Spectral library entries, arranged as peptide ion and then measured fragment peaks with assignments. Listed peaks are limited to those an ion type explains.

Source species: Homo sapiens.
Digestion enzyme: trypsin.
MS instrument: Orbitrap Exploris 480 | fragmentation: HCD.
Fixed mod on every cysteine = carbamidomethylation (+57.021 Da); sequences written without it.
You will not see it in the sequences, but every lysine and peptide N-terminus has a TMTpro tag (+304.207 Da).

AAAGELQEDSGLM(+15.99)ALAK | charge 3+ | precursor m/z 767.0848
[
187.071  44 [internal GE]
191.085  60 [internal M(+15.99)A-CO]
219.079  80 [internal M(+15.99)A]
242.150  135 [internal LQ]
258.108  90 [internal QE]
261.126  33 [internal LM(+15.99)]
305.214  115 [tag ion]
318.148  48 [internal GLM(+15.99)]
332.163  78 [internal LM(+15.99)A]
371.192  31 [internal ELQ]
373.135  60 [internal QED]
376.251  150 [b1+]
447.288  157 [b2+]
451.319  663 [y1+]
486.220  33 [internal LQED]
518.325  229 [b3+]
522.356  954 [y2+]
575.346  150 [b4+]
635.440  473 [y3+]
676.394  60 [a5+]
704.389  999 [b5+]
706.477  402 [y4+]
789.517  174 [y5-CH4SO+]
799.462  40 [b6-H2O+]
817.472  606 [b6+]
853.512  155 [y5+]
945.531  371 [b7+]
959.619  36 [y7-CH4SO+]
1074.573  134 [b8+]
1189.602  126 [b9+]
1276.629  55 [b10+]
1315.643  50 [b11-H2O+]
1333.653  150 [b11+]
1446.735  33 [b12+]
]
Probability correct: 0.99

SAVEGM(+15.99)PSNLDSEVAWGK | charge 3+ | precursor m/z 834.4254
[
157.097  55 [internal PS-CO]
159.091  164 [immonium W]
185.091  77 [internal PS]
228.134  80 [internal NL]
281.124  89 [internal PSN-H2O]
299.134  114 [internal PSN]
305.214  269 [tag ion]
339.200  59 [y3-NH3++]
392.246  57 [b1+]
412.217  63 [internal PSNL]
451.319  488 [y1+]
463.282  126 [b2+]
508.340  621 [y2+]
527.245  244 [internal PSNLD]
562.349  217 [b3+]
614.272  56 [internal PSNLDS]
691.393  180 [b4+]
694.419  446 [y3+]
748.414  266 [b5+]
765.457  310 [y4+]
831.451  233 [b6-CH4SO+]
864.522  102 [y5+]
877.437  82 [y13++]
895.449  999 [b6+]
1079.537  60 [b8+]
]
Probability correct: 0.90

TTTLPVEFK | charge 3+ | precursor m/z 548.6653
[
120.081  308 [immonium F]
169.133  718 [internal PV-CO]
197.128  334 [internal PV]
201.123  23 [internal VE-CO]
229.117  42 [internal VE]
299.697  37 [y2++]
305.214  341 [tag ion]
326.170  184 [internal PVE]
406.261  141 [b1+]
451.319  871 [y1+]
462.279  34 [y5++]
489.298  79 [b2-H2O+]
507.309  171 [b2+]
580.361  124 [a3+]
590.346  457 [b3-H2O+]
598.387  633 [y2+]
608.356  893 [b3+]
693.445  210 [a4+]
703.430  256 [b4-H2O+]
709.419  152 [y3-H2O+]
721.440  999 [b4+]
727.429  581 [y3+]
826.497  178 [y4+]
917.558  37 [b6+]
923.550  118 [y5+]
1046.606  20 [b7+]
]
Probability correct: 0.99

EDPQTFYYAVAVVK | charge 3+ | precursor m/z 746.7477
[
120.080  852 [immonium F]
136.075  952 [immonium Y]
143.118  83 [internal AV-CO]
171.112  84 [internal AV]
207.112  52 [internal YA-CO]
221.128  41 [internal TF-CO]
226.118  66 [internal PQ]
235.107  86 [internal YA]
242.149  44 [internal AVA]
249.123  35 [internal TF]
283.143  72 [internal FY-CO]
299.138  119 [internal YY-CO]
305.214  82 [tag ion]
311.138  51 [internal FY]
327.133  104 [internal YY]
334.175  40 [internal YAV]
398.170  69 [internal YYA]
412.185  29 [internal TFY]
434.256  69 [b1+]
451.318  844 [y1+]
474.200  29 [internal FYY]
549.282  623 [b2+]
550.387  999 [y2+]
646.333  48 [b3+]
649.455  507 [y3+]
720.492  552 [y4+]
774.393  340 [b4+]
819.560  187 [y5+]
857.430  612 [b5-H2O+]
875.440  370 [b5+]
890.596  93 [y6+]
994.513  55 [a6+]
1004.498  115 [b6-H2O+]
1022.508  506 [b6+]
1053.659  31 [y7+]
1157.578  34 [a7+]
1185.571  314 [b7+]
1348.633  37 [b8+]
1419.670  44 [b9+]
]
Probability correct: 0.99